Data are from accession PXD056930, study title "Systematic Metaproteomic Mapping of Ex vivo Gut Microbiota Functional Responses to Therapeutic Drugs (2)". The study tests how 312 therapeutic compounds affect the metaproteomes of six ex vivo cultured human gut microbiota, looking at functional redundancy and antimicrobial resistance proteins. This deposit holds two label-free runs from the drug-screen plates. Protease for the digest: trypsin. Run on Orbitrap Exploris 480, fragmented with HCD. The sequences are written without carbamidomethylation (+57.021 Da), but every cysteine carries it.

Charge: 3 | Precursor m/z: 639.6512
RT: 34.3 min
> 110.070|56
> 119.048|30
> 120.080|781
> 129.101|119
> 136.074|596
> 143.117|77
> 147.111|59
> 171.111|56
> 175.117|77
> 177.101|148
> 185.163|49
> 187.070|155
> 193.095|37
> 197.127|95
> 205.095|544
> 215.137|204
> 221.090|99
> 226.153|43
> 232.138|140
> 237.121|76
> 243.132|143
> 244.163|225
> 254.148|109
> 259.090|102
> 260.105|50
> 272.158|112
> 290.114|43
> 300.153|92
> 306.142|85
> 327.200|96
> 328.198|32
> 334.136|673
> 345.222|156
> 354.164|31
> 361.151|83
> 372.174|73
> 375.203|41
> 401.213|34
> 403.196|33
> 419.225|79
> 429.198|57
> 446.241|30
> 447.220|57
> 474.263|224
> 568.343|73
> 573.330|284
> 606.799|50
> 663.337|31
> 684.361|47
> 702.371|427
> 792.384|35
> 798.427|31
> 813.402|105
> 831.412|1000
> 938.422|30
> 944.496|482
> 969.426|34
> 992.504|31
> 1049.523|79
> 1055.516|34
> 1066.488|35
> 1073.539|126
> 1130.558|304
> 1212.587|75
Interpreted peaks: 147.111 is y_1, 244.163 is y_2, 568.343 is y_5, 798.427 is y_7, 992.504 is y_9, 1049.523 is y_10, 1212.587 is y_11, 606.799 is y_11++, 663.337 is y_12++, 792.384 is y_14++, 221.090 is b_2, 129.101 is y_1-H2O, 226.153 is y_2-H2O, 193.095 is a_2, 110.070 is imm(H), 136.074 is imm(Y)
Proposed sequence: YGIEEIYGGHTEPNLPK, 99%
Mods: none
Precursor mass error: +0.1 ppm
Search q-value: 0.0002
Stretches of unproven order: Y1-G2, G9-H10, T11-E12, P13-L15
Probably mixed in: FGEIEEVELGR (2+), giving 175.117 is y_1, 205.095 is b_2, 232.138 is y_2, 334.136 is b_3, 345.222 is y_3, 447.220 is b_4, 474.263 is y_4, 573.330 is y_5, 702.371 is y_6, 831.412 is y_7, 944.496 is y_8, 1073.539 is y_9, 1130.558 is y_10